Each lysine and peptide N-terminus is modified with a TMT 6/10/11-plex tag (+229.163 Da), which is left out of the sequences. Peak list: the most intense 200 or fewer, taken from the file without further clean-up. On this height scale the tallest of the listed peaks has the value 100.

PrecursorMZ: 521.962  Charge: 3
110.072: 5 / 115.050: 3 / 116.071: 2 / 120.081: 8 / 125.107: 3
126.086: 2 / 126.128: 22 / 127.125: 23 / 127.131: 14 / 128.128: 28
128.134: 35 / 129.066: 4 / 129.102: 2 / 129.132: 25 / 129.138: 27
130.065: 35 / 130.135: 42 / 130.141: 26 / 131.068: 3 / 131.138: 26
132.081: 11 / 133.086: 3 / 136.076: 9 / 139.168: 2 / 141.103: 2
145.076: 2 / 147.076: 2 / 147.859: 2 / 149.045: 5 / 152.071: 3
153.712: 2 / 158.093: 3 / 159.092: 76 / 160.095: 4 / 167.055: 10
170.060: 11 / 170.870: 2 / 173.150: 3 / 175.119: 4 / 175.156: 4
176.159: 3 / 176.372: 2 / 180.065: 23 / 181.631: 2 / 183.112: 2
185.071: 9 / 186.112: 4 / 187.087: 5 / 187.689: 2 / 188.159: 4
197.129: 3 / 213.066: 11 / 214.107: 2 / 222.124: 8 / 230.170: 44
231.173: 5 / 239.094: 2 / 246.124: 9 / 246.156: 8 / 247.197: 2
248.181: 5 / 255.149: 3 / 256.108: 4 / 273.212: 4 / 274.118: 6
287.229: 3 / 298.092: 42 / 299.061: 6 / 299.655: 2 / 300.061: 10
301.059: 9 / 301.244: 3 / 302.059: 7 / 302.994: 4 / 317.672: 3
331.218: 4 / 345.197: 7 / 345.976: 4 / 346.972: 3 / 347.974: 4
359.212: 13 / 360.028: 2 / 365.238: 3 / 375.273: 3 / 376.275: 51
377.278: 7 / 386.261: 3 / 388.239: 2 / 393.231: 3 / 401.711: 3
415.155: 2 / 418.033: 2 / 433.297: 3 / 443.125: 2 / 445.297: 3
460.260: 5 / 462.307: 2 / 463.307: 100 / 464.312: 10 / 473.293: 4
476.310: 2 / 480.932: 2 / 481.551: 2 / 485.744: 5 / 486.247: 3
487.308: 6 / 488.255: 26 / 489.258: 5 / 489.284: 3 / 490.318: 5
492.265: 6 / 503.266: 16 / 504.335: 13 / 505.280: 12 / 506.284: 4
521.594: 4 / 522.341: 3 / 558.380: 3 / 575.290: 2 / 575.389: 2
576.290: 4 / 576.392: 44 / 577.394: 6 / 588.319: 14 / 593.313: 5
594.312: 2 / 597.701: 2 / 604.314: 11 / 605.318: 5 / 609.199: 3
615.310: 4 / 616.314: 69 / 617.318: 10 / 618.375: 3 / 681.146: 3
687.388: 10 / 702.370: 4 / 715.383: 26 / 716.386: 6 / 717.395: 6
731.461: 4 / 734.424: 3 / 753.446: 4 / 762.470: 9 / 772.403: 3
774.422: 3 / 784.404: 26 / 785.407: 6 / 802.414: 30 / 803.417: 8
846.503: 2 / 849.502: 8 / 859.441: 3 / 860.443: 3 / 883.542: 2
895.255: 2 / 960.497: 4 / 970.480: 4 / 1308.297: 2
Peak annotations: y1 +K = 376.275, y2 +S = 463.307, y3 +L = 576.392, y4 +W = 762.470, y5 +S = 849.502, b1 +E = 359.212, b2 +E = 488.255, b3 +Q = 616.314, b4 +V = 715.383, b5 +S = 802.414, y2-H2O = 445.297, y3-H2O = 558.380, b5-H2O = 784.404, b6-H2O = 970.480, a1 = 331.218, a2 = 460.260, a3 = 588.319, a4 = 687.388, a5 = 774.422, internal-SW-CO = 246.124, internal-SW-H2O = 256.108, internal-SW = 274.118, Imm-W = 159.092, whole tag = 230.170, reporter = 126.128, reporter = 127.125, reporter = 127.131, reporter = 128.128, reporter = 128.134, reporter = 129.132, reporter = 129.138, reporter = 130.135, reporter = 130.141, reporter = 131.138, Imm-W iso1 = 160.095, whole tag iso1 = 231.173, y1 iso1 = 377.278, y2 iso1 = 464.312, b2 iso1 = 489.258, y3 iso1 = 577.394, b3 iso1 = 617.318, b4 iso1 = 716.386, b5-H2O iso1 = 785.407, b5 iso1 = 803.417
Call: EEQVSWLSK
Est. probability: 99%
Elemental formula: C65[13C]8H116N14[15N]2O21; Matched intensity: 62%; Bond coverage: 8 of 8; Neutral mass: 1562.864 Da; Residues the ladder does not order: none

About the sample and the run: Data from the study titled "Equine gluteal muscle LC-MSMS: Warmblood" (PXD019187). Sample organism: Equus caballus. Recorded for this sample: strain: Warmblood; material: gluteus medius muscle; mixed groups: myofibrillar myopathy and control horses in one TMT10 set; extract: RIPA buffer protein extract, tryptic peptides. Protease used: trypsin. What were the spectra measured on? Q Exactive HF.